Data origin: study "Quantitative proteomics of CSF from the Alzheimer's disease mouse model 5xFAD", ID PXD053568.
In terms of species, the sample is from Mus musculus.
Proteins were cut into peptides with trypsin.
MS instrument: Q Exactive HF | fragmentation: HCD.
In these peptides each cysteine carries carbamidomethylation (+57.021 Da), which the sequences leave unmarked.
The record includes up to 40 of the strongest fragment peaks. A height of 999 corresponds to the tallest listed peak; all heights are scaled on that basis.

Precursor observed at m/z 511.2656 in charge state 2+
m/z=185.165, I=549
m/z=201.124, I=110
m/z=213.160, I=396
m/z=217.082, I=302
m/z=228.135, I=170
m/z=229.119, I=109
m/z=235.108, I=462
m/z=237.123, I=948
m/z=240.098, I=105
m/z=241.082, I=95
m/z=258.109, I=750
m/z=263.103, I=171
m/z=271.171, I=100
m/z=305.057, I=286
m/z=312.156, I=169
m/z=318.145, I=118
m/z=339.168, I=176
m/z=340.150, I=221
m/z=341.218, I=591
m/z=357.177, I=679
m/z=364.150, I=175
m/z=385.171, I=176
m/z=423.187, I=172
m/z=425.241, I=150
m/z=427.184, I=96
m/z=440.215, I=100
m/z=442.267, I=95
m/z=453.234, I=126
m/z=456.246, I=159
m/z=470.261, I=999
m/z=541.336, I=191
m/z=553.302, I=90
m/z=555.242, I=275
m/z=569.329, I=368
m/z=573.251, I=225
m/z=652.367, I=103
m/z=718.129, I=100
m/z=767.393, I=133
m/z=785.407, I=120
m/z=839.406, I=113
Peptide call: LVQEVTDFA
Match probability: 0.99
Modifications: none
Molecular formula: C46H72N10O16
Theoretical neutral mass: 1020.5128 Da
Matched intensity: 76%
Bonds covered: 5 of 8
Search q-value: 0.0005
From protein: Albumin (Alb, P07724)
Protein's organism: Mus musculus
Peptide ends: one end was not made by the enzyme
Stretches of unproven order: L1-V2, T6-D7, F8-A9
Matched peaks: a2 at 185.165, int VT at 201.124, b2 at 213.160, int TD at 217.082, int VQ at 228.135, int EV at 229.119, int DF-CO at 235.108, y2 at 237.123, int QE-H2O at 240.098, int QE at 258.109, int DF at 263.103, int VQE-H2O at 339.168, b3 at 341.218, int VQE at 357.177, int TDF at 364.150, a4 at 442.267, b4-NH3 at 453.234, int VQEV at 456.246, b4 at 470.261, a5 at 541.336, b5 at 569.329, b6-H2O at 652.367, b7-H2O at 767.393, b7 at 785.407